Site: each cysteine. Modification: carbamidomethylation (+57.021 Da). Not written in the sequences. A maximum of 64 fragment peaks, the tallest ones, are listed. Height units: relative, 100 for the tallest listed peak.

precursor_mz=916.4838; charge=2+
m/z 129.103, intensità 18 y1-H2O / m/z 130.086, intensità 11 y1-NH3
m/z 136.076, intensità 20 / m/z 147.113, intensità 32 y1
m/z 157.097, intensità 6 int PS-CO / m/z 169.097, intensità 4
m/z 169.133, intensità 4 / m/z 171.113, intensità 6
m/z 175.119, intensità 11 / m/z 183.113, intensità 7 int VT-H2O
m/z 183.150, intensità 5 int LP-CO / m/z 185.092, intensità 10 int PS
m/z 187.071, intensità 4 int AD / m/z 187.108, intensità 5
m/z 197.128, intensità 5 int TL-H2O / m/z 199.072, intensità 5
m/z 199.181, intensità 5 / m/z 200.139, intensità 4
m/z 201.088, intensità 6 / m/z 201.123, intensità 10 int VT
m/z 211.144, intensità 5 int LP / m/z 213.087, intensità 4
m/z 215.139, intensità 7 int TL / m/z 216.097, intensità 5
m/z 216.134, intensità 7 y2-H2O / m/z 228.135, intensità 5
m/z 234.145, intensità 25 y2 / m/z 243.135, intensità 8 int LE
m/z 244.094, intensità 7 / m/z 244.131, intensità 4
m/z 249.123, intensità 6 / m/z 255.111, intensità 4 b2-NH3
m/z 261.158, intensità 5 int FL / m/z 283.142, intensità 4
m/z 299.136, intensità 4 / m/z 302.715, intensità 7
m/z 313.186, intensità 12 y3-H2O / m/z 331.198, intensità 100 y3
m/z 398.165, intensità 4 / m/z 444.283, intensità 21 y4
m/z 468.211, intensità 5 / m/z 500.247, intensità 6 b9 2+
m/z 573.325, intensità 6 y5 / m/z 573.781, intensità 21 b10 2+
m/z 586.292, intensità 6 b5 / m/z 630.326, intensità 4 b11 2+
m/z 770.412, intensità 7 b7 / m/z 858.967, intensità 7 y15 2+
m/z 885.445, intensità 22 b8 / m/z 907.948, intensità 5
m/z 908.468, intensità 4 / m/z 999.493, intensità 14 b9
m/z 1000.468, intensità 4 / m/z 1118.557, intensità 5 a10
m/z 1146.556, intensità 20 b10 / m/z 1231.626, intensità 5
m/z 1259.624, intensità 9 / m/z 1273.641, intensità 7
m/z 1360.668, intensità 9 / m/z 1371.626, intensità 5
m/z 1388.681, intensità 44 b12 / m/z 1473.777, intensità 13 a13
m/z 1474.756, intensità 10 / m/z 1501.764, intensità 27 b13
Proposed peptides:
1. DRNVTLADNFLELPSK | 0.99
Modified residues: none
Formula: C80H130N22O27
Explained intensity: 74%
Bonds covered: 11 of 15
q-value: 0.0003
Protein: Bromo domain-containing protein (pbrm-1, G5EEY5)
Protein positions: 359-374
Order not shown by the fragments: R2-T5, L6-A7

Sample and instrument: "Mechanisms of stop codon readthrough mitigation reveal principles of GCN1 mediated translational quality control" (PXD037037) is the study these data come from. Species listed for the study: Caenorhabditis elegans and Homo sapiens. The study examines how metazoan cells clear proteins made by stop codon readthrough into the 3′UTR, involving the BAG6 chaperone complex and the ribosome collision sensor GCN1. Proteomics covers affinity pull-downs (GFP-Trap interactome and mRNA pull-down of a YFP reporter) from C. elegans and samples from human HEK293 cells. enzyme=trypsin. These are HCD spectra acquired on Q Exactive HF.